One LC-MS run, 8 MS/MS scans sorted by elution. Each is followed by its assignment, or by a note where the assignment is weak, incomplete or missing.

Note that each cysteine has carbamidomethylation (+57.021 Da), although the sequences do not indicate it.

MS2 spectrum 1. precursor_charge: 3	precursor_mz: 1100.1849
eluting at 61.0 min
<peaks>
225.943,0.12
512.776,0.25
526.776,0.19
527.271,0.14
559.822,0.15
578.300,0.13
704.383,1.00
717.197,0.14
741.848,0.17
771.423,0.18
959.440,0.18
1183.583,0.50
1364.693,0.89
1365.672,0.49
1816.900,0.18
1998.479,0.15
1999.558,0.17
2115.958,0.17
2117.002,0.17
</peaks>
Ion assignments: 1364.693 is y(14), 1816.900 is y(18), 2115.958 is y(21), 704.383 is b(6), 526.776 is b(9)²⁺, 1183.583 is b(10), 741.848 is b(13)²⁺, 959.440 is b(17)-NH3²⁺
Top hit: RVPVHDPNHMPSDYSTTPGGTIYSTTPGGTR - 60%; else anything else - 40%
Observed mass: 3297.533 Da

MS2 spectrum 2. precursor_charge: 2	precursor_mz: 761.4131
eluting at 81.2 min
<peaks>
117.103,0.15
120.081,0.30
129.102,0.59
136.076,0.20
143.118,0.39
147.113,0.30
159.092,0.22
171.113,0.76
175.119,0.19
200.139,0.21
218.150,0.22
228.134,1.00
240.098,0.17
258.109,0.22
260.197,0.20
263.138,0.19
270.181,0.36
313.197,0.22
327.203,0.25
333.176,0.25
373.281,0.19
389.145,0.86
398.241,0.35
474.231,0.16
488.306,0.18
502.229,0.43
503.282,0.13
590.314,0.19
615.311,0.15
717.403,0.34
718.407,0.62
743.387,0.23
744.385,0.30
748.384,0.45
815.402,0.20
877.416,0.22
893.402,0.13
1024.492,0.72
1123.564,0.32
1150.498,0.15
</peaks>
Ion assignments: none made
Top hit: unassigned
Observed mass: 1520.812 Da

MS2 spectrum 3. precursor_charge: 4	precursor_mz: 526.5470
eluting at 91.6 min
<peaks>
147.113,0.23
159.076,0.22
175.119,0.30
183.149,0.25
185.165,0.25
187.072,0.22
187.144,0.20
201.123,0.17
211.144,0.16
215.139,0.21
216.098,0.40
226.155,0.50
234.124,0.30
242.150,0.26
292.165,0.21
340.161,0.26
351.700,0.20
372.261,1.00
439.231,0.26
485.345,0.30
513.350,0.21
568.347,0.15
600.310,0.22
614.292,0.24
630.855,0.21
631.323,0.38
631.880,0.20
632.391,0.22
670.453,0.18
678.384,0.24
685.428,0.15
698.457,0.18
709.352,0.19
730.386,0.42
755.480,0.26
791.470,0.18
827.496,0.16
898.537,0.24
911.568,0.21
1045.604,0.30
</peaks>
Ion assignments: 147.113 is y(1), 372.261 is y(3), 485.345 is y(4), 698.457 is y(6), 827.496 is y(7), 898.537 is y(8), 1045.604 is y(9), 630.855 is y(11)²⁺, 292.165 is b(2), 631.323 is b(6), 730.386 is b(7), 678.384 is y(12)-H2O²⁺, 614.292 is b(6)-NH3, 340.161 is int. PAGN, 439.231 is int. PAGNV
Top hit: YKPAGNVLSQFAENVLPKK - 99%
PTMs: none
Calculated monoisotopic mass: 2102.1524 Da
Share of listed intensity explained: 44%
Protein match: SCP domain-containing protein (NEMVEDRAFT_v1g196778, A7RGC8)
Observed mass: 2102.159 Da
Order not shown by the fragments: Y1-K2, P3-N6, S9-Q10, N14-V15, P17-K18

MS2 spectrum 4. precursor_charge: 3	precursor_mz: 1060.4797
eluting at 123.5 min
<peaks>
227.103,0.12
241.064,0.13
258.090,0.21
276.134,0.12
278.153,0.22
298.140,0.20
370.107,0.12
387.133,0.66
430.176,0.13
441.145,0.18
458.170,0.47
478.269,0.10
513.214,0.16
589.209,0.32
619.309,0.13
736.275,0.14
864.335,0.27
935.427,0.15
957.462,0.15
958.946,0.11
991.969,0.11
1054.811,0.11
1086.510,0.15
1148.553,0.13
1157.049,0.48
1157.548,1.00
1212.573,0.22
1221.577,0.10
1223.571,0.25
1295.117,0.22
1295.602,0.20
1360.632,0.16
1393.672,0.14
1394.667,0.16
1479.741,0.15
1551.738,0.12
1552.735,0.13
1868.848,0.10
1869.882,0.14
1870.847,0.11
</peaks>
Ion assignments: none made
Top hit: unassigned
Observed mass: 3178.417 Da

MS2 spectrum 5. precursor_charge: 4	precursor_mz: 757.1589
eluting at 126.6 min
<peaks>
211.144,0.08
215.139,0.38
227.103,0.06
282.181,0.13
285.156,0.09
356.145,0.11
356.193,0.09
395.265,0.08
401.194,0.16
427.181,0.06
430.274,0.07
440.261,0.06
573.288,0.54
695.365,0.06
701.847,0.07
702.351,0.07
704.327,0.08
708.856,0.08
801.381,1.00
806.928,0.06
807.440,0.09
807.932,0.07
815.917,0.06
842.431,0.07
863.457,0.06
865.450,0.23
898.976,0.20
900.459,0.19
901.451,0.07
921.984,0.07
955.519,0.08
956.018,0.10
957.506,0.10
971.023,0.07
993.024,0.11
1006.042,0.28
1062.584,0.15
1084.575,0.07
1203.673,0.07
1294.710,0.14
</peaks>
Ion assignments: none made
Top hit: unidentified
Observed mass: 3024.606 Da

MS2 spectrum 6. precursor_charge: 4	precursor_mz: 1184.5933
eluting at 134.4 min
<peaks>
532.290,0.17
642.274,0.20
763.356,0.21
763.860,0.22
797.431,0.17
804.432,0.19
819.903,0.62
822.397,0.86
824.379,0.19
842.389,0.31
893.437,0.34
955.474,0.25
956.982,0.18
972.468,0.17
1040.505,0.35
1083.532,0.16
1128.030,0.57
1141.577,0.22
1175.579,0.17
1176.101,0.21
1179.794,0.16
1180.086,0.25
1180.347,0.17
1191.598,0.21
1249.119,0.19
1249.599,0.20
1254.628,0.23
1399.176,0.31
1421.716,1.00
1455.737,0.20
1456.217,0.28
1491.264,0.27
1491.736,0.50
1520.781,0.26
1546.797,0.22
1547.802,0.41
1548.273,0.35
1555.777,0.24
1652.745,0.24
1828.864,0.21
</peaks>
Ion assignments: none made
Top hit: unknown
Observed mass: 4734.344 Da

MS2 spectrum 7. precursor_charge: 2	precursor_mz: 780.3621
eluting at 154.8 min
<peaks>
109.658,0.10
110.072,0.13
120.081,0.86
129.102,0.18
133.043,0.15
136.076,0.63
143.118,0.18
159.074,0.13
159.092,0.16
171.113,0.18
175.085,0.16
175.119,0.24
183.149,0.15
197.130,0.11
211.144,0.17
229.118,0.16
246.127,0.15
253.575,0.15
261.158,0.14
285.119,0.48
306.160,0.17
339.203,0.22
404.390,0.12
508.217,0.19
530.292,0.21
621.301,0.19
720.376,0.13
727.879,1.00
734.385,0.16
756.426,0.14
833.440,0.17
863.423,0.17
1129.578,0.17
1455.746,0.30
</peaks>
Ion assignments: none made
Top hit: not identified
Observed mass: 1558.710 Da

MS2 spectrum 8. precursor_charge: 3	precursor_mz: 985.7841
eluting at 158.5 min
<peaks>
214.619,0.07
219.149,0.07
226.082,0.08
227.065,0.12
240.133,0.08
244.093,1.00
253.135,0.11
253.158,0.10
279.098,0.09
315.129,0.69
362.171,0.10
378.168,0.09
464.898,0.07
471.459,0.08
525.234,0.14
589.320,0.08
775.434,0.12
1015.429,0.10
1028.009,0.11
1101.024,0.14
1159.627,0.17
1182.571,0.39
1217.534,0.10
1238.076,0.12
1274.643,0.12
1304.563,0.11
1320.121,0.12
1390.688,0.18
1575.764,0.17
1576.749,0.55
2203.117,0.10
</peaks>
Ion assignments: none made
Top hit: no confident match
Observed mass: 2954.330 Da

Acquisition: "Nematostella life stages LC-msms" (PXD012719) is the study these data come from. Sampled organism(s): Nematostella vectensis. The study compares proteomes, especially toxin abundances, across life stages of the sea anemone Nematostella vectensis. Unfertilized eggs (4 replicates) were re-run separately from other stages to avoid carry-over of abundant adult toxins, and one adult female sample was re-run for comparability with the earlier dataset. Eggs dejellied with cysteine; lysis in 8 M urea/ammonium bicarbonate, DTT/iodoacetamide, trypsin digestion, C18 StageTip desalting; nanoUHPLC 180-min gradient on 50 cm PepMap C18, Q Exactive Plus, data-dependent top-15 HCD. Enzymatic digestion was performed using trypsin. MS2 fragmentation method: HCD.